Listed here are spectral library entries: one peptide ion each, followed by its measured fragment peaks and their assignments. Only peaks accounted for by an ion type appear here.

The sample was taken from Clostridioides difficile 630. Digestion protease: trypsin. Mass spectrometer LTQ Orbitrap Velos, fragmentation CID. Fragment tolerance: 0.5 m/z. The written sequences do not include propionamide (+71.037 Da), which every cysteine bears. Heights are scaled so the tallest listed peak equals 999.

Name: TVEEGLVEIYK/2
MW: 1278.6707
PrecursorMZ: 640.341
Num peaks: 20
201.18 72 b2
310.27 88 y2
330.26 55 b3
423.31 68 y3
459.29 85 b4
540.35 163 y9²⁺
552.38 256 y4
553.48 41 y4 M+1
611.38 103 b6-H2O
651.42 289 y5
710.41 77 b7-H2O
728.45 105 b7
764.53 90 y6
821.50 382 y7
950.58 273 y8
970.65 67 b9
1061.66 47 y9-H2O
1079.61 999 y9
1080.65 89 y9 M+1
1133.71 41 b10
ID confidence: 0.99

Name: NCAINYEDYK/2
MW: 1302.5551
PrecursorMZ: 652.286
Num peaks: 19
261.03 87 a2
289.08 317 b2
310.17 70 y2
360.14 272 b3
425.21 79 y3
473.22 157 b4
554.38 148 y4
587.39 163 b5
588.37 77 b5 M+1
643.45 975 precursor-H2O²⁺
717.48 158 y5
733.35 64 b6-NH3
831.42 749 y6
832.46 168 y6 M+1
944.47 555 y7
945.48 105 y7 M+1
994.35 123 b8
1015.50 999 y8
1016.50 245 y8 M+1
ID confidence: 0.99